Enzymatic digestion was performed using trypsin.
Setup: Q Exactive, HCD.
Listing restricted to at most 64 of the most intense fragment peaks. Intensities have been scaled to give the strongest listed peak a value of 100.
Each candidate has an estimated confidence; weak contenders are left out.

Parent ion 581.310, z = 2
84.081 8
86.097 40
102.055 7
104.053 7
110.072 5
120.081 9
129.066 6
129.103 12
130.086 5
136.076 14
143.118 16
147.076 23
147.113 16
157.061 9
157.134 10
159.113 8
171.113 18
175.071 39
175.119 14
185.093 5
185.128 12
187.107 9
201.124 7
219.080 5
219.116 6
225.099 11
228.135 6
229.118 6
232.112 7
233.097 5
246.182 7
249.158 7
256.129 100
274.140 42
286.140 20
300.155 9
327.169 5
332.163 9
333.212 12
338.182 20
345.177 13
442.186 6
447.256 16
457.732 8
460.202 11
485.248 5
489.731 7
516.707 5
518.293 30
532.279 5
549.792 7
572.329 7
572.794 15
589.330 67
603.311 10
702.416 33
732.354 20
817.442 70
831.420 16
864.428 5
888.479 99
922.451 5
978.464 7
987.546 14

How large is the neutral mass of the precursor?
M = (m/z − 1.00728) × 2 = 1160.605 Da.

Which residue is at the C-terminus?
Lysine [K].

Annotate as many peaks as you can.
ion	m/z
immonium K-NH3	84.081
immonium L/I	86.097
y1-H2O	129.103
y1-NH3	130.086
VA-CO internal	143.118
a2	147.076
y1	147.113
b2-H2O	157.061
SV-CO internal	159.113
VA internal	171.113
b2	175.071
SV internal	187.107
DI-CO internal	201.124
DI internal	229.118
y2	246.182
b3-H2O	256.129
b3	274.140
VAD internal	286.140
ADI internal	300.155
b4-H2O	327.169
y3	333.212
b4	345.177
y4	447.256
b5	460.202
y5	518.293
precursor-NH3²⁺	572.794
y6	589.330
y7	702.416
y8	817.442
y9	888.479
y10	987.546

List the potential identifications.
SSVADIAANSVK
ID confidence: very high, 99%
Likely co-fragmented peptide: LAM[+15.9949]VEADLER, 2+, precursor 581.79. Ions: y1 175.119, b2 185.128, b3 332.163, y5 603.311, y6 732.354, y7 831.420